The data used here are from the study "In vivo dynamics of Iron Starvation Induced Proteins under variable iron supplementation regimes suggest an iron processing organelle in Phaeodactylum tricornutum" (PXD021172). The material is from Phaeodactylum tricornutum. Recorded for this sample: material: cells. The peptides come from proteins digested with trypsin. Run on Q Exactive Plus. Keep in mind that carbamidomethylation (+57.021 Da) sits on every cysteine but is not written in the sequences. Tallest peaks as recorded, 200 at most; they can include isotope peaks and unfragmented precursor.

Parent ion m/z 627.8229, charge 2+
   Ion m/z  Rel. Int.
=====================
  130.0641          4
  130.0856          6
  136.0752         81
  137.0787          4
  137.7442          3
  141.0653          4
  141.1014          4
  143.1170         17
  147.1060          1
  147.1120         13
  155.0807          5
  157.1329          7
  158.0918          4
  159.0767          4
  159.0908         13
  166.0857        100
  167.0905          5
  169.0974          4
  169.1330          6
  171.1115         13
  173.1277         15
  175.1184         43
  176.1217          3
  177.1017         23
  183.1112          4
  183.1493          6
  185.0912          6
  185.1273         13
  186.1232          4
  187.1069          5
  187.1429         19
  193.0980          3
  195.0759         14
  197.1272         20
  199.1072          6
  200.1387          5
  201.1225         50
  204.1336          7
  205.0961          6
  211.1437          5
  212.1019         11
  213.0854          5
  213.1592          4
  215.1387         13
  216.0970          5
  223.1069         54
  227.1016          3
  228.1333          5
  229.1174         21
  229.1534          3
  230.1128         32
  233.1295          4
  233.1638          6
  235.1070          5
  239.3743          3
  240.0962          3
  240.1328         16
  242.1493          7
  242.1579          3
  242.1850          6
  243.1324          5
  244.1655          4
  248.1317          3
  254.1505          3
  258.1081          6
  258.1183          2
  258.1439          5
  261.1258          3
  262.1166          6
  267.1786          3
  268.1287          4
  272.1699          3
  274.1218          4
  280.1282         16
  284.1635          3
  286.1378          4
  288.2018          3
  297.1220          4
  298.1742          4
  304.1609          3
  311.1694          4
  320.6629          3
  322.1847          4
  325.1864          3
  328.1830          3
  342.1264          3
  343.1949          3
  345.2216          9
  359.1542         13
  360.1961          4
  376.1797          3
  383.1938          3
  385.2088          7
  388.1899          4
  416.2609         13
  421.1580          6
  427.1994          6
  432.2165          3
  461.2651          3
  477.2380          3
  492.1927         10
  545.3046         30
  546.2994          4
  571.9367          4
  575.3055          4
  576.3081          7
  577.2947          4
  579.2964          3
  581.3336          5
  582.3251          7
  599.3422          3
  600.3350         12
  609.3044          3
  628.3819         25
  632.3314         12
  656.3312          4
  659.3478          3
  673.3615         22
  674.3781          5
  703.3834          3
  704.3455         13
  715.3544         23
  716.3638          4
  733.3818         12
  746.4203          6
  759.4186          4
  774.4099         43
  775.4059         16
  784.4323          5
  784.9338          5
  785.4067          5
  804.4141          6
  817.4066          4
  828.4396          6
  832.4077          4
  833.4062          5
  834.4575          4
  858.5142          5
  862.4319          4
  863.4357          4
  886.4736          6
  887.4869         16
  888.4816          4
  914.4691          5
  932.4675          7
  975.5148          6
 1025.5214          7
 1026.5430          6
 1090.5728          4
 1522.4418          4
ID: TQEKIDIFGGF - confident, 99%
Modifications: none
Elemental formula: C58H87N13O18
Error: +1.6 ppm
Explained intensity: 24%
Source protein: Uncharacterized protein (PTTT1_LOCUS26435, A0A8J9X7I4)
Species: Phaeodactylum tricornutum
Measured neutral mass: 1253.631 Da
Order not fixed by the main ion series: K4-I5
Explained peaks: 166.0857: y1 | 167.0905: y1 isotope | 205.0961: y2-H2O | 212.1019: b2-H2O | 213.0854: b2-NH3 | 223.1069: y2 | 230.1128: b2 | 262.1166: y3-H2O | 280.1282: y3 | 342.1264: b3-NH3 | 359.1542: b3 | 427.1994: y4 | 577.2947: y10++ | 582.3251: b5-H2O | 600.3350: b5 | 715.3544: b6 | 716.3638: b6 isotope | 828.4396: b7 | 975.5148: b8 | 1025.5214: y9